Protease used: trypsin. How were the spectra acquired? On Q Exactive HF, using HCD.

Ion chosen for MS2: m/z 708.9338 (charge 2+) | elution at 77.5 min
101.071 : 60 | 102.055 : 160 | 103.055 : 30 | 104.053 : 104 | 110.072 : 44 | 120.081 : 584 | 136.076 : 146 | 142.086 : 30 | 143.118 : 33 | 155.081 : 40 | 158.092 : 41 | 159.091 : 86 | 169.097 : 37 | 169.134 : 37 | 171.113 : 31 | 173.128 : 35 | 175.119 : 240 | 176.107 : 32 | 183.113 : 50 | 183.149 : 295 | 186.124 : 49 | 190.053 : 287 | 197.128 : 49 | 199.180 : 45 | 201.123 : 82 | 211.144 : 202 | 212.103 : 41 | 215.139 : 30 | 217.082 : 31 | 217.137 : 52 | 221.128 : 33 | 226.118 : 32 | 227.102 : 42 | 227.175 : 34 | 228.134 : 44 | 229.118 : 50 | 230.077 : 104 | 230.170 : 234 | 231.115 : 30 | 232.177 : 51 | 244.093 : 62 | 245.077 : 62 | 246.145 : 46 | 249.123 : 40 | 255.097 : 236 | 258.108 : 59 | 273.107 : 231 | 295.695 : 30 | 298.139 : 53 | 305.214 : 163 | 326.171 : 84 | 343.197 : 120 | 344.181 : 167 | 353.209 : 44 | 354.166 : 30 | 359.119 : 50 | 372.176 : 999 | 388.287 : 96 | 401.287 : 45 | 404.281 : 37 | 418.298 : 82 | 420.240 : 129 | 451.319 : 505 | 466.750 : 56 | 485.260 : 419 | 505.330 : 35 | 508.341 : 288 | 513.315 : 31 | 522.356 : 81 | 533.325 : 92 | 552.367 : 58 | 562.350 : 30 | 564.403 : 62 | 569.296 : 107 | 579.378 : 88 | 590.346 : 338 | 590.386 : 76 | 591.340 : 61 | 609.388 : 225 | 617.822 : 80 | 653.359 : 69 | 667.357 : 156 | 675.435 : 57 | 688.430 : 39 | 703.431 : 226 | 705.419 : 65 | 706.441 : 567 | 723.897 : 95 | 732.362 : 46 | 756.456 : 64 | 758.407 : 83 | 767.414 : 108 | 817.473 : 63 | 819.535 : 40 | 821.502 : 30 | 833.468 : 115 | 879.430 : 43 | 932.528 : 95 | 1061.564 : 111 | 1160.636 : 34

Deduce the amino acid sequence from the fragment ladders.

The precursor ion (m/z 708.9338, charge 2+) has a neutral mass of 1415.853 Da.

y ladder as read from the C-terminus, with water plus a proton (19.018) as the base:
y1 451.319: +432.301 = K(+304.21)
y2 552.367: +101.048 = T
y3 609.388: +57.021 = G
y4 706.441: +97.053 = P
From the last y ion to the intact peptide (MH+): 710.42 = a gap, left open

b series read N-terminus first; origin at a proton (1.007):
b ion 273.107: +272.100 = a gap, left open
b ion 372.176: +99.069 = V
b ion 485.260: +113.084 = L/I

Given the precursor mass, the b ion at 485.260 and the y ion at 706.441 break bonds that are 226.17 apart: a gap consistent with L/I + L/I

Result: [272.100 Da]VL[226.17 Da]PGTK[+304.2071], incomplete where a mass is shown. Read L as L or I.

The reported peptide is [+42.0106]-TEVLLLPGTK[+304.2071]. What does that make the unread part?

272.100 Da is [+42.0106]-TE, whose residues add up to 272.101.
226.17 Da is LL, whose residues add up to 226.168.
The peptide's calculated mass is 1415.856 Da.

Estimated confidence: confident
Ion assignments: y(1) (451.319) | y(2) (552.367) | y(3) (609.388) | y(4) (706.441) | b(2) (273.107) | b(3) (372.176) | b(4) (485.260) | y(4)-H2O (688.430) | b(2)-H2O (255.097) | b(3)-H2O (354.166) | a(3) (344.181) | imm. E (102.055) | intact tag (305.214)
Looks chimeric with: [+304.2071]-DLGINDEVMLLSDGNGEFTGK[+304.2071] (4+, m/z 708.87): y(2) (508.341) | b(2) (533.325) | b(3) (590.346) | b(4) (703.431) | y(4) (756.456) | b(5) (817.473)